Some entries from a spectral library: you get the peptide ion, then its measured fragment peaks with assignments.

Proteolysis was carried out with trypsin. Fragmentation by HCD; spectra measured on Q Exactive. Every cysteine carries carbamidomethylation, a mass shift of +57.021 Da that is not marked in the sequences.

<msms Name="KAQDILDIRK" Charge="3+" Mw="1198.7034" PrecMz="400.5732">
<masses>86.097 84.081 416.297 531.324 443.224 288.202 129.102 644.408 426.197 208.652 556.308 403.229 264.660 136.076 175.119 201.123 315.129 84.045 303.213 256.147 147.113 88.040 322.187 542.272 322.708 200.103 129.066 328.197 253.165 539.281 244.092 425.214 311.171 397.219 130.086 516.314 229.118 183.113 200.139 528.313 266.165 120.081 89.071 101.071 511.286 286.187 183.076 357.176 270.192 155.118 536.310 385.218 395.233 199.180 872.520 240.097 492.280 101.108 513.316 310.187 408.187 115.087 185.165 538.297</masses>
<heights>100.0 40.8 34.3 28.5 22.3 18.3 14.4 11.4 11.4 11.1 10.9 9.5 6.6 5.8 5.7 5.7 5.6 5.2 4.9 4.9 4.4 4.3 4.3 4.2 4.2 4.2 4.1 4.0 4.0 3.9 3.7 3.6 3.3 3.2 3.1 3.0 2.9 2.9 2.7 2.6 2.5 2.4 2.3 2.2 2.2 2.2 2.1 2.1 2.1 2.0 2.0 2.0 2.0 1.9 1.9 1.8 1.8 1.8 1.7 1.7 1.6 1.6 1.6 1.4</heights>
<ann>"L/I immonium" "K-NH3 immonium" "y3" "y4" "b4" "" "y1-H2O" "y5" "b4-NH3" "y3^2" "b5" "" "" "" "" "int DI-CO" "int AQD" "Q-NH3 immonium" "y2" "" "y1" "D immonium" "" "" "y5^2" "int AQ" "" "b3" "" "b5-NH3" "int QD" "b4-H2O" "b3-NH3" "" "y1-NH3" "" "int DI" "b2-NH3" "b2" "a5" "y4^2" "" "" "Q immonium" "" "y2-NH3" "" "int QDI" "int IR" "" "y9^2" "int DIR" "" "" "y7" "" "y8-NH3^2" "a1" "y4-H2O" "b3-H2O" "" "" "" "b5-H2O"</ann>
</msms>
Match probability: 90%

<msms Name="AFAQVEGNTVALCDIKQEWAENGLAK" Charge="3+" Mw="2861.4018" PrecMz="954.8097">
<masses>219.112 200.103 290.149 1174.073 418.208 1109.553 307.176 888.454 502.297 702.377 200.139 1109.051 347.171 1223.106 1173.571 218.150 388.255 299.171 1145.551 1661.798 517.276 483.220 1273.654 366.140 631.341 923.460 228.134 384.151 1165.071 472.255 1386.741 273.119 276.064 389.148 554.256 1845.904 201.123 429.213 255.108 229.118 1017.497 1023.521 438.199 285.156 831.899 216.097 1774.875 1502.756 254.149 273.160 401.218 972.997 887.940 594.252 402.161 1128.541 283.103 1080.543 489.282 460.186 1101.044 375.166 390.214 500.250</masses>
<heights>100.0 54.6 35.8 25.1 25.0 23.5 23.4 20.6 17.6 16.1 16.0 15.3 14.4 14.3 14.3 14.0 13.8 13.1 12.8 12.6 12.0 11.6 11.4 10.7 10.6 10.3 10.2 10.0 9.8 8.8 8.8 8.8 8.7 8.6 8.5 8.4 8.4 7.9 7.6 7.6 7.4 7.3 7.0 6.7 6.6 6.4 6.2 6.1 6.0 5.7 5.7 5.7 5.6 5.6 5.4 5.4 5.1 5.1 5.0 5.0 4.9 4.9 4.8 4.8</heights>
<ann>"b2" "int AQ" "b3" "y21^2 M+1" "b4" "y20^2 M+1" "" "y8" "y5" "y7" "y2-H2O" "y20^2" "int FAQ" "y22^2" "y21^2" "y2" "y4" "int AQV" "y10" "y14" "b5" "" "y11" "" "y6" "b17^2" "int QV" "" "" "" "y12" "int GNT" "int CD" "int LCD" "" "b17" "y2-NH3" "" "int GNT-H2O" "int VE" "b10" "y18^2" "" "int NGL" "" "int NT" "y15" "" "" "" "" "y17^2" "y15^2" "" "int EGNT" "" "" "y19^2" "a5" "int ALCD" "" "" "a4" "b5-NH3"</ann>
</msms>
Match probability: 99%